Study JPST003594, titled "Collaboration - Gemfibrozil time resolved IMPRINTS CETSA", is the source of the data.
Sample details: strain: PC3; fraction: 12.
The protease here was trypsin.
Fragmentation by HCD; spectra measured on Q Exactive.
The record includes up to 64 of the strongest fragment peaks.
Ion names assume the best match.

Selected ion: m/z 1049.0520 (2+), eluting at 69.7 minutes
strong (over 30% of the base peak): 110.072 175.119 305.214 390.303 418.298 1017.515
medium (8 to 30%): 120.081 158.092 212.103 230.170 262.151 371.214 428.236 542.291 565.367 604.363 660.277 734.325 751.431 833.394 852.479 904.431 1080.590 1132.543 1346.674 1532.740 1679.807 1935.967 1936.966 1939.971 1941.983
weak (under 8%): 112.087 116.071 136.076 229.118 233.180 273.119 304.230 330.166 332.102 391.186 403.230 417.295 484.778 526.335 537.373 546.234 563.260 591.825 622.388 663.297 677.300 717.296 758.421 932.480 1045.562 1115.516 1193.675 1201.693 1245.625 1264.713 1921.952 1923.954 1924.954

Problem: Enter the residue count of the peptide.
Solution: Residues: 16.

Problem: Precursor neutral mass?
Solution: Applying (m/z − 1.00728) × 2 yields 2096.089 Da.

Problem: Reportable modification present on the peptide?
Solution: Yes, as follows: a TMTpro tag on the N-terminus and carbamidomethylation on C13.

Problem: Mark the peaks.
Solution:
imm(R-NH3)	112.087
imm(F)	120.081
y1-NH3	158.092
y1	175.119
int(ID)	229.118
y2-NH3	273.119
cleaved tag	305.214
int(TID)	330.166
int(GNC[Carbamidomethyl])	332.102
a1	390.303
y3	403.230
b1	418.298
a2	537.373
y4-NH3	546.234
y4	563.260
b2	565.367
b3	622.388
y5-NH3	660.277
y5	677.300
y6-NH3	717.296
y6	734.325
b4	751.431
y7	833.394
b5	852.479
y8	904.431
y9	1017.515
b7	1080.590
y10-NH3	1115.516
y10	1132.543
b8	1193.675
y11	1245.625
b9	1264.713
y12	1346.674
y14	1532.740
y15	1679.807

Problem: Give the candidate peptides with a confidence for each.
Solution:
1) [TMTpro]-IFGETIDIAVGNC[Carbamidomethyl]LDR, 99%